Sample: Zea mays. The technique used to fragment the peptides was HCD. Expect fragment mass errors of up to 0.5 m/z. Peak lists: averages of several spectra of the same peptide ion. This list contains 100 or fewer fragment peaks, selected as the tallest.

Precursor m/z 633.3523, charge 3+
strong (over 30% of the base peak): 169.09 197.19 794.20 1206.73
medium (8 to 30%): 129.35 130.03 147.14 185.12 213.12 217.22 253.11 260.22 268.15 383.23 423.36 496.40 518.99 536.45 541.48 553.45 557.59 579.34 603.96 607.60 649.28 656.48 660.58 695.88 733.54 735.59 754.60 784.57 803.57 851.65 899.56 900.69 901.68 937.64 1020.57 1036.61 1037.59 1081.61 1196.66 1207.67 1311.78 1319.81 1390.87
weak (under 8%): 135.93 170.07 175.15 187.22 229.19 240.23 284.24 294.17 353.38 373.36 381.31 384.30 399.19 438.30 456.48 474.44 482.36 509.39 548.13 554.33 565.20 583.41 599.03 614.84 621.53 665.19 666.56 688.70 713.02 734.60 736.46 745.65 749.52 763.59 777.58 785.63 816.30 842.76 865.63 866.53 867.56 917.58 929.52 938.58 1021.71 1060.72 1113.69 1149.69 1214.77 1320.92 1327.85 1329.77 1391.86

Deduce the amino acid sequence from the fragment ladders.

The neutral mass is 1897.035 Da for the 3+ precursor at m/z 633.3523.

Starting from water plus a proton (19.018), the y series reads from the C-terminus:
y1 147.14: +128.12 = K/Q
y2 260.22: +113.08 = L/I
y3 373.36: +113.14 = L/I
y4 474.44: +101.08 = T
y5 621.53: +147.09 = F
y6 784.57: +163.04 = Y
y7 899.56: +114.99 = D
y8 1036.61: +137.05 = H
y9 1149.69: +113.08 = L/I
y10 1206.73: +57.04 = G
y11 1319.81: +113.08 = L/I
y12 1390.87: +71.06 = A
The whole peptide (MH+) lies 507.17 above the last y ion, matching a gap, left open

b series, read from the N-terminus, starting from a proton (1.007):
b2 197.19: +196.18 = a gap that may be P + V (this step gives no order)
b 579.34: +382.15 = a gap, left open
b 749.52: +170.18 = a gap that may be A + V, or G + L/I (this step gives no order)

Between the cleavages of b 197.19 and y 1390.87, by the precursor mass: 310.99 = a gap, left open

Reading, N- to C-terminus: [196.18 Da][310.99 Da]ALGLHDYFTLL(K/Q) (unresolved stretches are given as masses). Mass does not tell L from I, so L stands for either.

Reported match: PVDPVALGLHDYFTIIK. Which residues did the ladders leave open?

PV weighs 196.121, for the gap of 196.18.
DPV weighs 311.148, for the gap of 310.99.
Calculated mass 1897.035 Da; observed 1897.035 Da.

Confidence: firm
Annotation: 147.14 is y1 | 260.22 is y2 | 373.36 is y3 | 187.22 is y3(2+) | 474.44 is y4 | 621.53 is y5 | 784.57 is y6 | 899.56 is y7 | 1036.61 is y8 | 518.99 is y8(2+) | 1149.69 is y9 | 1206.73 is y10 | 603.96 is y10(2+) | 1319.81 is y11 | 660.58 is y11(2+) | 1390.87 is y12 | 695.88 is y12(2+) | 745.65 is y13(2+) | 794.20 is y14(2+) | 851.65 is y15(2+) | 197.19 is b2 | 579.34 is b6 | 749.52 is b8 | 713.02 is b13(2+) | 763.59 is b14(2+) | 294.17 is b3-H2O | 754.60 is b14-H2O(2+) | 169.09 is a2 | 284.24 is a3 | 381.31 is a4 | 785.63 is y6 13C | 900.69 is y7 13C | 1037.59 is y8 13C | 1207.67 is y10 13C | 1320.92 is y11 13C | 1391.86 is y12 13C